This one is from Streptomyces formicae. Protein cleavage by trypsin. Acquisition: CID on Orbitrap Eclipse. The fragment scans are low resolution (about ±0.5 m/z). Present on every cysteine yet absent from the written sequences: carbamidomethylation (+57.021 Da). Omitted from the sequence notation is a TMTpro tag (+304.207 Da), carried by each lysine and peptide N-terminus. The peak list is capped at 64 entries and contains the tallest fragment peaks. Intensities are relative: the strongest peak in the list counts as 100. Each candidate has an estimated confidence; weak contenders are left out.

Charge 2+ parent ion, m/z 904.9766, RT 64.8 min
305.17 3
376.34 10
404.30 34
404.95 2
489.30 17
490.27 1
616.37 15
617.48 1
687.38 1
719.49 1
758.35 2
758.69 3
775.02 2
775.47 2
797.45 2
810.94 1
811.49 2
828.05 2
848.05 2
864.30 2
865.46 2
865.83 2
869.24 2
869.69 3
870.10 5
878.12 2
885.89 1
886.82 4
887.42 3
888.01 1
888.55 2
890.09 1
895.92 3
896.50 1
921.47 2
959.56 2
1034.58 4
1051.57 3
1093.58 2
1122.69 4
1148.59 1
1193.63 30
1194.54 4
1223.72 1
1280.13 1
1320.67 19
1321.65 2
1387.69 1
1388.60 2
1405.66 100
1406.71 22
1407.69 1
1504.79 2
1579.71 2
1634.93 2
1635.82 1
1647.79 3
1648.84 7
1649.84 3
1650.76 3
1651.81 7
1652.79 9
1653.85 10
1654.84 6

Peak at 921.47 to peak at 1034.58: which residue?
Observed 113.11, residue mass 113.08, matched to leucine or isoleucine (L/I).

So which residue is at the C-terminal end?
Arginine [R].

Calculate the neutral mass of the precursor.
1807.939 Da, the result of (m/z minus 1.00728) times 2.

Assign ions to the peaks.
ion	m/z
y5	489.30
y8	775.47
y10	1051.57
y11	1122.69
y12	1193.63
y14	1405.66
b1	404.30
b3	616.37
b4	687.38
b6	921.47
b7	1034.58
b10	1320.67
b14	1634.93
y14-H2O	1387.69
y14-NH3	1388.60
a1	376.34
precursor-H2O^2	895.92
y5 isotope	490.27
b3 isotope	617.48
y12 isotope	1194.54
b10 isotope	1321.65
y14 isotope	1406.71
b14 isotope	1635.82

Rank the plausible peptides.
VPDAAYLNGDGSVAR (0.99)

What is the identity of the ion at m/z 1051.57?
Peak m/z 1051.57 -> y10: the last 10 residues (YLNGDGSVAR), charge 1+.

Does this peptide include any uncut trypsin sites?
No missed sites.